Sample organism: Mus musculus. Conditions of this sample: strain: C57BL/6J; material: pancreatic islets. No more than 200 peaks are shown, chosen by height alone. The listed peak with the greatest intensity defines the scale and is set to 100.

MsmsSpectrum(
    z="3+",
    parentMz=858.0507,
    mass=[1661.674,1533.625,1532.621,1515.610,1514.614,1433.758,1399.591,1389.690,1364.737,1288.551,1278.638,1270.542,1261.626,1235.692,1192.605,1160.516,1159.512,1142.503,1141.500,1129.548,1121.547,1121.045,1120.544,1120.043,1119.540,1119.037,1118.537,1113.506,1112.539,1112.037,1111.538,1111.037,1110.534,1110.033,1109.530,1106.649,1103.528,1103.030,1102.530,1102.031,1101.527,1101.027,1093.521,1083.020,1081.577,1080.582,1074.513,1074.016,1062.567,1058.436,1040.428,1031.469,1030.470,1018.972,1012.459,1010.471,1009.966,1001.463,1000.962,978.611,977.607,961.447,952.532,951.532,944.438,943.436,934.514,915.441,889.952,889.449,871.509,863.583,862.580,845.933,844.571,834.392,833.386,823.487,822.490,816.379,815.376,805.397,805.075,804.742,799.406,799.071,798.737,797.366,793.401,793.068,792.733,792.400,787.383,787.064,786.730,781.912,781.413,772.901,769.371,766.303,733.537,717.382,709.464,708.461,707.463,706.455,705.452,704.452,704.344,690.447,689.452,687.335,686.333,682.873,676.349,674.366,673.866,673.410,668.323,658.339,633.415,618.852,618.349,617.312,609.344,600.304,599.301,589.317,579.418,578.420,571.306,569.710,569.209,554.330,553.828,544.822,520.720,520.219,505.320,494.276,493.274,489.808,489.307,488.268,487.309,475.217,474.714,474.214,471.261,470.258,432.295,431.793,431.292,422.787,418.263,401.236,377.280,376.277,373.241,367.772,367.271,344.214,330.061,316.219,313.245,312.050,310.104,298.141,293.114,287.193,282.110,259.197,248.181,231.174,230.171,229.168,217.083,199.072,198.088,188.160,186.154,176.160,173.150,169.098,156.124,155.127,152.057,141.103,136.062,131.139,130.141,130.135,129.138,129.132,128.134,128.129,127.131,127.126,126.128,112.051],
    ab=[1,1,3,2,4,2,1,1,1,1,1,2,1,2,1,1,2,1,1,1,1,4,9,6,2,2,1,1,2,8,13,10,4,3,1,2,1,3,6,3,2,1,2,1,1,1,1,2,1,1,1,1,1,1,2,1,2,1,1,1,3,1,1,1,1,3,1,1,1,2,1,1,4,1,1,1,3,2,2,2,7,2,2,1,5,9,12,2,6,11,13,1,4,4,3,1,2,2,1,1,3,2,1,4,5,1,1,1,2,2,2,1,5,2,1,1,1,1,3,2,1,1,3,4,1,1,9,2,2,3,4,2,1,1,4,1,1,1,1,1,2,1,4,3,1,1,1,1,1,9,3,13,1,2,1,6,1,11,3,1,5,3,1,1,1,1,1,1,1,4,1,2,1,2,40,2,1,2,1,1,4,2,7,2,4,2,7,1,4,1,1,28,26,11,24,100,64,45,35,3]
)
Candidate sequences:
1) (+229.16)-GGGSES(+79.97)EQS(+79.97)EEEDEK(+229.16)K(+229.16)	95%
Monoisotopic mass: 2571.1235 Da
Error: +2.6 ppm
Species: Mus musculus
Measured neutral mass: 2571.130 Da
Stretches of unproven order: S6-S9
What each peak is:
128.129  tag reporter
127.131  tag reporter
127.126  tag reporter
230.171  cleaved tag
126.128  tag reporter
130.135  tag reporter
129.138  tag reporter
128.134  tag reporter
431.793  y3++
129.132  tag reporter
376.277  y1+
599.301  b5-H2O+
470.258  b4-H2O+
815.376  b7-H3PO4+
401.236  b3+
367.271  y2++
686.333  b6-H3PO4+
862.580  y3+
287.193  b1+
617.312  b5+
553.828  y5++
489.307  y4++
432.295  y3++ M+1
943.436  b8-H3PO4+
344.214  b2+
488.268  b4+
618.349  y6++
733.537  y2+
977.607  y4+
373.241  a3+
231.174  cleaved tag M+1
422.787  y3-H2O++
717.382  y8-H3PO4++
682.873  y7++
1106.649  y5+
1235.692  y6+
589.317  a5+
1433.758  y8-H3PO4+
816.379  b7-H3PO4+ M+1
781.413  y9-H3PO4++
259.197  a1+
673.866  y7-H2O++
544.822  y5-H2O++
863.583  y3+ M+1
316.219  a2+
377.280  y1+ M+1
600.304  b5-H2O+ M+1
609.344  y6-H2O++
781.912  y9-H3PO4++ M+1
944.438  b8-H3PO4+ M+1
489.808  y4++ M+1
130.141  tag reporter
618.852  y6++ M+1
687.335  b6-H3PO4+ M+1
978.611  y4+ M+1
131.139  tag reporter
471.261  b4-H2O+ M+1
367.772  y2++ M+1
844.571  y3-H2O+
845.933  y10-H3PO4++
1364.737  y7+
766.303  b6-H2O+
554.330  y5++ M+1
674.366  y7-H2O++ M+1